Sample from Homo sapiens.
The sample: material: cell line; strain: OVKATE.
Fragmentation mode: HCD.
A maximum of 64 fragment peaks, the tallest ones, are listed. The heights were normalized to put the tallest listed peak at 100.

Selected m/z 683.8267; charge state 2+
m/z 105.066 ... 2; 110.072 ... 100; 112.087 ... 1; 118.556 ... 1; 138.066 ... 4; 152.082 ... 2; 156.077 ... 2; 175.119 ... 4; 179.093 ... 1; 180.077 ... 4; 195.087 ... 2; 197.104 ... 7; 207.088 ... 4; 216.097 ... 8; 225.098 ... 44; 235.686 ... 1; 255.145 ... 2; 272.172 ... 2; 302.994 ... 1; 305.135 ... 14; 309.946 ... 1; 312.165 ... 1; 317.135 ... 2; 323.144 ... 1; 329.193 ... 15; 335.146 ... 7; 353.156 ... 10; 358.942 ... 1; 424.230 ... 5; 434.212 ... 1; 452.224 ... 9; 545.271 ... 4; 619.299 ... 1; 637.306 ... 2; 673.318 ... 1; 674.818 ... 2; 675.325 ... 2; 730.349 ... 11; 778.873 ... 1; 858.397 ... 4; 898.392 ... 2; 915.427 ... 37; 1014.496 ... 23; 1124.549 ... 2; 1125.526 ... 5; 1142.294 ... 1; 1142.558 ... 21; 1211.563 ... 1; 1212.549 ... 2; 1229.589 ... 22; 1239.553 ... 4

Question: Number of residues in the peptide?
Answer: Number of residues: 13.

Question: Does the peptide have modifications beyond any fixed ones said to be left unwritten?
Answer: No.

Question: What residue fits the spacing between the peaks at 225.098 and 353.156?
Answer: The distance between the peaks is 128.058, which fits the residue mass of glutamine (Q), 128.059.

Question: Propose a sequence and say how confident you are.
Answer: HSQVGQGQSEGPR (99%)

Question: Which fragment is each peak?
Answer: 110.07 is immonium H, 112.09 is immonium R-NH3, 175.12 is y1, 197.10 is a2, 207.09 is b2-H2O, 216.10 is int SQ, 225.10 is b2, 255.15 is y2-NH3, 272.17 is y2, 312.17 is y3-NH3, 329.19 is y3, 335.15 is b3-H2O, 353.16 is b3, 424.23 is a4, 434.21 is b4-H2O, 452.22 is b4, 545.27 is y5, 619.30 is b6-H2O, 637.31 is b6, 674.82 is parent-H2O(2+), 675.33 is parent-H2O(2+) isotope, 730.35 is y7, 915.43 is y9, 1014.50 is y10, 1124.55 is y11-H2O, 1125.53 is y11-NH3, 1142.56 is y11, 1212.55 is y12-NH3, 1229.59 is y12

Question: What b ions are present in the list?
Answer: b2, b3, b4 and b6.

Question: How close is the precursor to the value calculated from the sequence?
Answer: The deviation from the calculated m/z of 683.8265 is +0.2 ppm.

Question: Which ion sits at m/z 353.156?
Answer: Ion: b3. m/z: 353.156. Corresponds to the first 3 residues (HSQ), charge 1+.

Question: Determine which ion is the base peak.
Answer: That's immonium H at m/z 110.072, in other words the immonium ion of histidine.